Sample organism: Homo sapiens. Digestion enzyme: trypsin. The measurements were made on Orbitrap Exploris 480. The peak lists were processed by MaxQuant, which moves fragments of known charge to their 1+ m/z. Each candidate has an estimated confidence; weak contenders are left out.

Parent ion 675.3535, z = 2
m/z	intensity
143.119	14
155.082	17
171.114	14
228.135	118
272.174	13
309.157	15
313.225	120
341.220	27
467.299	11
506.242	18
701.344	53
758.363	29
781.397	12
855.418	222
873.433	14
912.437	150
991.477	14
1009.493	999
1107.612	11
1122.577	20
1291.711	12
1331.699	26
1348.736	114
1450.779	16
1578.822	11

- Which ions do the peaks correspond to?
  y2 272.174, y6 701.344, y7 758.363, y8 855.418, y9 912.437, y10 1009.493, y11 1122.577, b2 171.114, b3 228.135, b4 341.220, y10-H2O 991.477, a2 143.119, a4 313.225, PG internal 155.082, PGPG internal 309.157

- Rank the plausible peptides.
  LGGLPGPGPMSNPR, confident

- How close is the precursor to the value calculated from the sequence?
  Referenced to the computed m/z of 675.3534, the error is +0.2 ppm.

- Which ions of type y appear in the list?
  y2, y6, y7, y8, y9, y10 and y11.

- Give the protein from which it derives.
  Decreased expression in renal and prostate cancer protein (DERPC, P0CG12), residues 147 to 160.

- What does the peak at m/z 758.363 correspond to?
  It is y7 at m/z 758.363: the last 7 residues (GPMSNPR), charge 1+.